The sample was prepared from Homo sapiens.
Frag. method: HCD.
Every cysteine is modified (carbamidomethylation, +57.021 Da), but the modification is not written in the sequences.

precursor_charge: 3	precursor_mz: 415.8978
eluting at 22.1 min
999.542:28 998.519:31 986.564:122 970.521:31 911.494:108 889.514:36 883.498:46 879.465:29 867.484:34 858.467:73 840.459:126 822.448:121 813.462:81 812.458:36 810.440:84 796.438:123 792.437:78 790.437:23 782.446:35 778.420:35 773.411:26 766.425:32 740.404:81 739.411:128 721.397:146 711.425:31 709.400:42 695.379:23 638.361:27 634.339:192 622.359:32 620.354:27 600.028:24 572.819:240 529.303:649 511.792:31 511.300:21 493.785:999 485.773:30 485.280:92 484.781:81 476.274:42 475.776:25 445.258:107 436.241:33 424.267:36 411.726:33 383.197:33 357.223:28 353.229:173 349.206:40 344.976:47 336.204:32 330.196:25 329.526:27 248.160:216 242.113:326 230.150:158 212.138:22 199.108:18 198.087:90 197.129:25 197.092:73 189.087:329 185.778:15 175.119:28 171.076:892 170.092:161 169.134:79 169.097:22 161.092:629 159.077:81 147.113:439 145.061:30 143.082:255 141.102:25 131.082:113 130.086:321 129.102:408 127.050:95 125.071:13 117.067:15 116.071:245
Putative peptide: TSAPVRPTSTTK
Confidence in the match: very strong
Other possibilities: none close
Monoisotopic mass: 1244.6725 Da
Precursor error: -0.7 ppm
Share of listed intensity explained: 75%
Source protein: Ly6/PLAUR domain-containing protein 3 (LYPD3, O95274)
Location: 259-270
Organism: Homo sapiens
What each peak is: 116.07 = y(2)-NH3^2+; 129.10 = y(1)-H2O; 130.09 = y(1)-NH3; 131.08 = SA-CO internal; 141.10 = AP-CO internal; 147.11 = y(1); 159.08 = SA internal; 161.09 = a(2); 169.10 = AP internal; 169.13 = PV-CO internal; 171.08 = b(2)-H2O; 189.09 = b(2); 197.13 = PV internal; 199.11 = PT internal; 230.15 = y(2)-H2O; 242.11 = b(3)-H2O; 248.16 = y(2); 329.53 = y(9)^3+; 349.21 = y(3); 353.23 = PVR internal; 424.27 = APVR internal; 436.24 = y(4); 445.26 = y(8)^2+; 484.78 = y(9)-H2O^2+; 485.28 = y(9)-H2O^2+ M+1; 493.79 = y(9)^2+; 529.30 = y(10)^2+; 572.82 = y(11)^2+; 634.34 = y(6); 638.36 = PVRPTS internal; 709.40 = b(7); 773.41 = y(7)-NH3; 782.45 = a(8); 790.44 = y(7); 792.44 = b(8)-H2O; 810.44 = b(8); 879.47 = b(9)-H2O; 889.51 = y(8); 986.56 = y(9); 998.52 = b(10)